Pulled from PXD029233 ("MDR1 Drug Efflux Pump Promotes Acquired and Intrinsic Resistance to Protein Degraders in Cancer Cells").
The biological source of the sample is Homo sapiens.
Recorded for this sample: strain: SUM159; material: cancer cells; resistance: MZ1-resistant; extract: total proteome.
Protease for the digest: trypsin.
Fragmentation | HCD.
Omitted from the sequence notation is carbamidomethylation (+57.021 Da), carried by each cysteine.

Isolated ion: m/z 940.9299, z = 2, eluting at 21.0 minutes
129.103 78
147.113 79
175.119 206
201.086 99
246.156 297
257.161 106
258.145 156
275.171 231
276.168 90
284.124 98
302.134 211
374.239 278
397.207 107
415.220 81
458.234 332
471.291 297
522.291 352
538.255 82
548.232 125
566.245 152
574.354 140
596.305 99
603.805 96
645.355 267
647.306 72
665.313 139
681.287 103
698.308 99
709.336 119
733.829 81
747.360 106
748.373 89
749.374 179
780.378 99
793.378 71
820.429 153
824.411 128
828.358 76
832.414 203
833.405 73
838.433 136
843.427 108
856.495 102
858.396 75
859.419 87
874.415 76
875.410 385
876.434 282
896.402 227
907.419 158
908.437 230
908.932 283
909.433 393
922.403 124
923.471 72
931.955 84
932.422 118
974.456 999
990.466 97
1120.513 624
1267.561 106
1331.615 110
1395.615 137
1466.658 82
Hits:
1. AETLAGAM(+15.99)PNEAGGHPDAR (99%)
Chemical formula: C76H121N25O29S
Precursor error: -1.6 ppm
Matched intensity: 37%
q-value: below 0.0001
From protein: FH1/FH2 domain-containing protein 1 (FHOD1, Q9Y613)
Residues: 463-481
Organism: Homo sapiens
Measured neutral mass: 1879.845 Da
Annotation:
mz,ion
175.12,y1
201.09,b2
246.16,y2
284.12,b3-H2O
302.13,b3
397.21,b4-H2O
415.22,b4
458.23,y4
596.31,b7-H2O
698.31,y14²⁺
709.34,y7
733.83,y15²⁺
780.38,y8
858.40,b9
896.40,y18-H2O²⁺
908.93,parent-CH4SO²⁺
909.43,y9
932.42,parent-NH3²⁺
1120.51,y11
1267.56,y12
1331.62,y14-CH4SO
1395.62,y14
1466.66,y15